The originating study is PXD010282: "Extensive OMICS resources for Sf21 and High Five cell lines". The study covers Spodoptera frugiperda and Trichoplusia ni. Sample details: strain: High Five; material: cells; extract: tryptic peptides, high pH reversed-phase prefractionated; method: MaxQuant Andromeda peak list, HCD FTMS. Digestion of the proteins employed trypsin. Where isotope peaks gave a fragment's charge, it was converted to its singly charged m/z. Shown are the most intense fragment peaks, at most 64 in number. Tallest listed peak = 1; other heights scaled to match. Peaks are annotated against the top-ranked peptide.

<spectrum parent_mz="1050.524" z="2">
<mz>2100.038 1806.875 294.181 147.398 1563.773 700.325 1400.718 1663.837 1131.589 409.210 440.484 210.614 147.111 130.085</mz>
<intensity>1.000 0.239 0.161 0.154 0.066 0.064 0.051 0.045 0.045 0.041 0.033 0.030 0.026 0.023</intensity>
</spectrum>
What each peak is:
ion	m/z
y1-NH3+	130.085
y1+	147.111
y2+	294.181
y3+	409.210
y5+	700.325
b11+	1131.589
b14+	1400.718
b15+	1563.773
b17+	1806.875
parent+	2100.038
Peptide matches: {"VLGETRPSSFGPATYQDFK": "probable, 90%"}
Elemental formula: C95H142N24O30
Monoisotopic mass: 2099.0324 Da
Bond coverage: 6 of 18
Protein match: Calpain-A-like isoform X4 (LOC113505203, A0A7E5WS21)
Location: 100-118
Organism: Trichoplusia ni
Order taken from the database: V1-G11, P12-T14